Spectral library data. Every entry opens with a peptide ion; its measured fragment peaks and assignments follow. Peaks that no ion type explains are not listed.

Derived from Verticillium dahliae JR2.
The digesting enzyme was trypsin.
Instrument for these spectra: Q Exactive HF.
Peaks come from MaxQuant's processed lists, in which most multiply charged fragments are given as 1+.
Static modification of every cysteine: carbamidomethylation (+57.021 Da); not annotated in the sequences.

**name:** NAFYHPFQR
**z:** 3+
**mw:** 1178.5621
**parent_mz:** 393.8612
{87.056, 9} a1; {110.072, 33} imm. H; {120.081, 20} imm. F; {136.076, 11} imm. Y; {158.092, 15} a2;
{175.119, 9} y1; {186.087, 4} b2; {217.133, 2} internal PF-CO; {245.129, 1} internal PF; {273.134, 9} internal YH-CO;
{283.145, 4} y6+++; {286.151, 2} y2-NH3; {301.129, 32} internal YH; {303.177, 5} y2; {448.197, 5} internal FYH;
{450.246, 12} y3; {530.272, 3} y4-NH3; {547.298, 100} y4; {684.356, 18} y5; {847.419, 7} y6
END
Confidence: firm

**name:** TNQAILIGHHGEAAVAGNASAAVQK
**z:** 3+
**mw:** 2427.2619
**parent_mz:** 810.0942
{200.103, 10} internal QA; {216.098, 39} b2; {243.109, 19} internal NQ; {257.161, 21} y2-H2O; {258.144, 29} y2-NH3;
{275.171, 31} y2; {313.185, 12} internal QAI; {314.144, 15} internal NQA; {327.130, 20} b3-NH3; {344.156, 55} b3;
{374.240, 25} y3; {398.167, 28} b4-NH3; {415.193, 71} b4; {445.280, 20} y4; {500.282, 9} a5;
{511.253, 15} b5-NH3; {516.314, 16} y5; {528.279, 28} b5; {603.349, 26} y6; {624.335, 11} b6-NH3;
{641.366, 14} b6; {674.382, 16} y7; {756.897, 13} b15++; {788.430, 14} y8; {792.420, 11} b16++;
{820.921, 11} b17++; {845.449, 76} y9; {916.484, 100} y10; {1015.555, 37} y11; {1086.581, 11} y12;
{1098.588, 16} y23-NH3++; {1107.089, 15} y23++; {1157.633, 14} y13; {1271.644, 22} b12; {1325.650, 14} b13-NH3;
{1342.688, 48} b13; {1396.686, 18} b14-NH3; {1413.721, 96} b14; {1480.749, 42} y16; {1674.822, 49} y18;
{1787.916, 41} y19; {1882.969, 15} y20-H2O; {1900.999, 73} y20; {2014.079, 85} y21; {2085.114, 77} y22
END
Confidence: firm